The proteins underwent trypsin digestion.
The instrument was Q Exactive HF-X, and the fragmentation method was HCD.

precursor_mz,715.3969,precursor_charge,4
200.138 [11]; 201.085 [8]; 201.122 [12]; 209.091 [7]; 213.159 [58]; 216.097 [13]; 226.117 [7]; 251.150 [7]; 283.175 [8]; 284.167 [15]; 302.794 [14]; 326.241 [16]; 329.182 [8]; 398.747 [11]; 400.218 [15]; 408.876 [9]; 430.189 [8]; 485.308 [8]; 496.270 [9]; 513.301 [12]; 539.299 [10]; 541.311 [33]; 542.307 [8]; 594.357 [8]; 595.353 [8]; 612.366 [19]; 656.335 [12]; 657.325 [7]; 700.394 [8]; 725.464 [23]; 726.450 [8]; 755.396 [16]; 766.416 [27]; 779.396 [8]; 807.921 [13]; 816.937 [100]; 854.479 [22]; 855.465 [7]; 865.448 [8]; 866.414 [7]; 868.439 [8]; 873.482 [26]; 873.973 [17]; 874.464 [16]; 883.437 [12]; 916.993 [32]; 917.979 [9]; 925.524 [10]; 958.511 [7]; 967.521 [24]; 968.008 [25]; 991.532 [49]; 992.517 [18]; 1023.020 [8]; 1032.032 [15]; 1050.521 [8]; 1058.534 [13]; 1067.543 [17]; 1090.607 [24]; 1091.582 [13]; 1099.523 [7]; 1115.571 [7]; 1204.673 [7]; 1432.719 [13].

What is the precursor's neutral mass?
2857.558 Da [(m/z − 1.00728) × 4].

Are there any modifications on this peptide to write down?
No, there is none to report.

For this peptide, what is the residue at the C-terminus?
Lysine [K].

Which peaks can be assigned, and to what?
201.085 is int. AE; 201.122 is int. SI; 213.159 is b2; 216.097 is int. TN; 251.150 is int. LH; 284.167 is y2; 326.241 is b3; 329.182 is int. TNI; 400.218 is int. LATN; 430.189 is int. TVND; 496.270 is y9(2+); 541.311 is y5; 594.357 is b6-18; 595.353 is b6-17; 612.366 is b6; 656.335 is y6; 725.464 is b7; 755.396 is y7; 766.416 is y14(2+); 807.921 is y15-18(2+); 816.937 is y15(2+); 854.479 is y8; 873.482 is y16(2+); 916.993 is y17(2+); 925.524 is b9; 958.511 is y18-18(2+); 967.521 is y18(2+); 991.532 is y9; 1023.020 is y19-18(2+); 1032.032 is y19(2+); 1058.534 is y20-18(2+); 1067.543 is y20(2+); 1090.607 is y10; 1115.571 is y21-17(2+)

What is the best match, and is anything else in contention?
IVLATNIAETSITVNDIVHVVDSGLHK [high]

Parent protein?
ATP-dependent RNA helicase DHX30 (Dhx30, Q99PU8), residues 750 to 776; number of other genes with the same peptide: 1.

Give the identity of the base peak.
Ion y15(2+) is the peak at m/z 816.937: the last 15 residues (TVNDIVHVVDSGLHK), charge 2+.

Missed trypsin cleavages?
Zero missed sites.